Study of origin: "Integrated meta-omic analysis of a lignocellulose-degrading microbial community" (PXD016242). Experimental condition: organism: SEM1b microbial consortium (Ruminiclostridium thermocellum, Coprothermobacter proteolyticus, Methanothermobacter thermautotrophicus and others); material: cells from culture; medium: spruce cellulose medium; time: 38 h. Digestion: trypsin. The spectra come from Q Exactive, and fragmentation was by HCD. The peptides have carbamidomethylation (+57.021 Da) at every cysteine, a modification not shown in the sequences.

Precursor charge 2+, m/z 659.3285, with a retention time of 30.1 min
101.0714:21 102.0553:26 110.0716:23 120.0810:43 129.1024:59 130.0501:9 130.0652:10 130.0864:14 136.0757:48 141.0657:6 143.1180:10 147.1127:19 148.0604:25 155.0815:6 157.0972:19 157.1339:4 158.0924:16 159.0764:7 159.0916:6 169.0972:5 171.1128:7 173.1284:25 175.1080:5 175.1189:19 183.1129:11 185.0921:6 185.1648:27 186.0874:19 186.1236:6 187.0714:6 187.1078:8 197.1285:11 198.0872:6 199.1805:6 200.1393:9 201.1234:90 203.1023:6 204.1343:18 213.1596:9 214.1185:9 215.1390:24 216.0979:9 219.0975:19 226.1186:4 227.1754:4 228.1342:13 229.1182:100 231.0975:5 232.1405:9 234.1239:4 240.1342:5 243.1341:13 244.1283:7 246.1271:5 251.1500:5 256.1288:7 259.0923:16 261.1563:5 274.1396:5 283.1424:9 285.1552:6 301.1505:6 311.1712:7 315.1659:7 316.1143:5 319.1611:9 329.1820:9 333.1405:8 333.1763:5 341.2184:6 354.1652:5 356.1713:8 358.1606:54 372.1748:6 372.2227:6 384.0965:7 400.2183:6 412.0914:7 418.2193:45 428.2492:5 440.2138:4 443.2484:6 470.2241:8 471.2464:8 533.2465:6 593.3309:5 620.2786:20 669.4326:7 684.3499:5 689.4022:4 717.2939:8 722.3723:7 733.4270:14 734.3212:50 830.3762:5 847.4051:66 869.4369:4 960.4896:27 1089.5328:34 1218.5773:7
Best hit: VEEILNSDWGR (prob. 0.99)
Molecular formula: C57H88N16O20; Calculated monoisotopic mass: 1316.6361 Da; Error: +4.8 ppm; Backbone bonds with an ion: 10 of 10; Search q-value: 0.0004; Protein: Iron-sulfur cluster-binding protein (Cthe_1269, A3DEX2); Precursor neutral mass: 1316.642 Da; Stretches of unproven order: none
Assigned peaks: [(102.06, "imm E"), (158.09, "y1-NH3"), (159.09, "imm W"), (175.12, "y1"), (201.12, "a2"), (229.12, "b2"), (232.14, "y2"), (315.17, "int. LNS"), (341.22, "int. ILN"), (354.17, "int. EEI-H2O"), (358.16, "b3"), (372.17, "int. EEI"), (418.22, "y3"), (428.25, "int. ILNS"), (443.25, "a4"), (471.25, "b4"), (533.25, "y4"), (620.28, "y5"), (717.29, "y6-NH3"), (734.32, "y6"), (830.38, "y7-NH3"), (847.41, "y7"), (960.49, "y8"), (1089.53, "y9"), (1218.58, "y10")]